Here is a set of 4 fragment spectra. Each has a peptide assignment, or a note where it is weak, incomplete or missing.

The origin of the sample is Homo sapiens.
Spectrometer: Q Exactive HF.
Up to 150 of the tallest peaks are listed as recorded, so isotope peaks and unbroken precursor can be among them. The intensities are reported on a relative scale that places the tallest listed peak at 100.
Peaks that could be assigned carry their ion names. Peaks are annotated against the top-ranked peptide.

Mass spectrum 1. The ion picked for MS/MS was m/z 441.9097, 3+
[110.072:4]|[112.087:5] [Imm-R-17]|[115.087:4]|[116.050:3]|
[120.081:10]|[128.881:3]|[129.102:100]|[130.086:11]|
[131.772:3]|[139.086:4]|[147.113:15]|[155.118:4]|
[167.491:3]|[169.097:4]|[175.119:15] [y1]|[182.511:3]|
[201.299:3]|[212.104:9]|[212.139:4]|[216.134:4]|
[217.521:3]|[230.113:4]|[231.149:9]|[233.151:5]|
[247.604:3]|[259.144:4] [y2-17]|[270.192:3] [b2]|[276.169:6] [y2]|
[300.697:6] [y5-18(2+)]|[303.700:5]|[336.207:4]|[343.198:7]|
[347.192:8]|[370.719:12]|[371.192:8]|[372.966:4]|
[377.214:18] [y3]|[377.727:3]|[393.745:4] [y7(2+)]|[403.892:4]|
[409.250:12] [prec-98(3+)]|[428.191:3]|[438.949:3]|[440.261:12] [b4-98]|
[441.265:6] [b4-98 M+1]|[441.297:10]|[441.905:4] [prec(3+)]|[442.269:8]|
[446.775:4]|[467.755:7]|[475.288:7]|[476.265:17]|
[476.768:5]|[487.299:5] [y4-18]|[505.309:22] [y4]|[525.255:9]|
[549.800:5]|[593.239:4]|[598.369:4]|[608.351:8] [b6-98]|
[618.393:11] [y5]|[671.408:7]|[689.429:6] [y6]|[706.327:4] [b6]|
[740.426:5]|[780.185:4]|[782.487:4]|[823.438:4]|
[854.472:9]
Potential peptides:
- LRTS[Phospho]PALKTTR [likely]
- LRT[Phospho]SPALKTTR [long shot]
The doubt is over which residue is modified.

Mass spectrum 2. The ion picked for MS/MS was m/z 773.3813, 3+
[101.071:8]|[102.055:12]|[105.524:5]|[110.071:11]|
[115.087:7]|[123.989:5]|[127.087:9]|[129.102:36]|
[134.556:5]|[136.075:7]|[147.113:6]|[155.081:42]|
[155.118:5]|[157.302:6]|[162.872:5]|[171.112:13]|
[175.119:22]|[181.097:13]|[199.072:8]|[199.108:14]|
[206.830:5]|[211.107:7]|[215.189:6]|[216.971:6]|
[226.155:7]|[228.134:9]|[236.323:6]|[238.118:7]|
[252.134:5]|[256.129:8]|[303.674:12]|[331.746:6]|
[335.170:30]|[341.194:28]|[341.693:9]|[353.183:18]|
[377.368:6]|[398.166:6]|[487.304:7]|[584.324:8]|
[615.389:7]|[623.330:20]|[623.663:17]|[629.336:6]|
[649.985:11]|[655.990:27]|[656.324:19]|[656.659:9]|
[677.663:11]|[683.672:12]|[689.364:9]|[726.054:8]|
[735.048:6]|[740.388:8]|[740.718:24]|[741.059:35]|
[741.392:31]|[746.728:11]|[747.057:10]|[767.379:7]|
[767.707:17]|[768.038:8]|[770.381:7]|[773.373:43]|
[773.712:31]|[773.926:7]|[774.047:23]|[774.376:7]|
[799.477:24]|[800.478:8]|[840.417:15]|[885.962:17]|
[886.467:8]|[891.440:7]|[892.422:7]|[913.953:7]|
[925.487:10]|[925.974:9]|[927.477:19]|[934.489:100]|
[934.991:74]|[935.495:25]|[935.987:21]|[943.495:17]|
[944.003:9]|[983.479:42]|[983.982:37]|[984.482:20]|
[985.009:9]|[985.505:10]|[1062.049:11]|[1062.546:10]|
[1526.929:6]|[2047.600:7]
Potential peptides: unidentified

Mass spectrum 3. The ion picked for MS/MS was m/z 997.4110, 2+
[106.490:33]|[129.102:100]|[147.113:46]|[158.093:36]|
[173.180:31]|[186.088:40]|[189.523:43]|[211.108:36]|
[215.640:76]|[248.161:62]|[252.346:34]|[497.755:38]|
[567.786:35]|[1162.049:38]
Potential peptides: no confident match

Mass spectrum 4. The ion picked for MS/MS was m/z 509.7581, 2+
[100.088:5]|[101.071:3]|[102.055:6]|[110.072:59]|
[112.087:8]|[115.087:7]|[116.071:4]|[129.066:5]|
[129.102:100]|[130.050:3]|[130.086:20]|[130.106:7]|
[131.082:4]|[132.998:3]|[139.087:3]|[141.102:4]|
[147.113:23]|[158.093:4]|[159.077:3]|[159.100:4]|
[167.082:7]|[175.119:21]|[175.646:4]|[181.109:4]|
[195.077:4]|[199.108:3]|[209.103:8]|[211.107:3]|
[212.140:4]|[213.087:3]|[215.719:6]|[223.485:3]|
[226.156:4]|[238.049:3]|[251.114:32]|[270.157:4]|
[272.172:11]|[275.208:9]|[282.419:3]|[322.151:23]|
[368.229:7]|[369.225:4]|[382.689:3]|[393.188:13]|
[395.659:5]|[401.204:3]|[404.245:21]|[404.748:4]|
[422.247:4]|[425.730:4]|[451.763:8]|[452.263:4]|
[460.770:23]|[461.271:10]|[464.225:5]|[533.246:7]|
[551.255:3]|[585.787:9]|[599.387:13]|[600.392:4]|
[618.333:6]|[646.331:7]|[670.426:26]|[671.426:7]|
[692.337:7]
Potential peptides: no peptide assigned